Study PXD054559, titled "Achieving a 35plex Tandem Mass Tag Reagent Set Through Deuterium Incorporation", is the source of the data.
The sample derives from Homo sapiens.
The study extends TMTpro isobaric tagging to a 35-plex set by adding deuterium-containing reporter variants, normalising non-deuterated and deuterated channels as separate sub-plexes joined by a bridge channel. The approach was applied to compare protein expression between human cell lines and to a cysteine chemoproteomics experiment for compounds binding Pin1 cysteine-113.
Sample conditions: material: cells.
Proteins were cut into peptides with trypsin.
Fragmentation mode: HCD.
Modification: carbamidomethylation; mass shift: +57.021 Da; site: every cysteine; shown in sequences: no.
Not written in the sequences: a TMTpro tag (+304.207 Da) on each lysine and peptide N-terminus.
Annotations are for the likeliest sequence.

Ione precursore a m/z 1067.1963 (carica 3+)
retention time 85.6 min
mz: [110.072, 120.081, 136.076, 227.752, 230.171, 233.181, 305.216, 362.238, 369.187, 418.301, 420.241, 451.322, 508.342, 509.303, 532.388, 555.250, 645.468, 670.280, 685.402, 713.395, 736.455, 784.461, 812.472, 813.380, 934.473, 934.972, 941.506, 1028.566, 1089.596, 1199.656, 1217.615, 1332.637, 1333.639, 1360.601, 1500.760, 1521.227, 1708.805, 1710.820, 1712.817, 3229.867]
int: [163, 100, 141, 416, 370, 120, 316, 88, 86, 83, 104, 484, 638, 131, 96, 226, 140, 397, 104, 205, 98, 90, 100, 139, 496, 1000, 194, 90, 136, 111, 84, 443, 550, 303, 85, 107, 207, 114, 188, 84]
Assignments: 451.322 [y1 +K], 508.342 [y2 +G], 736.455 [y4 +LD], 1028.566 [y6 +YE], 934.473 [y14^2+], 362.238 [b1 +G], 509.303 [b2 +F], 713.395 [b4 +GF], 812.472 [b5 +V], 941.506 [b6 +E], 1217.615 [b8 +FE], 1332.637 [b9 +D], 685.402 [a4], 369.187 [int(DPR)], 555.250 [int(PRDAD)], 670.280 [int(PRDADD)], 120.081 [F immonium], 136.076 [Y immonium], 305.216 [whole tag], 934.972 [y14^2+ 13C], 1333.639 [b9 13C]
Proposed sequence: GFGFVEFEDPRDADDAVYELDGK [secure]
Chemical formula: C132[13C]14H213N29[15N]4O47; Error: +0.9 ppm; Share of listed intensity explained: 66%; Organism: Homo sapiens; Observed mass: 3198.567 Da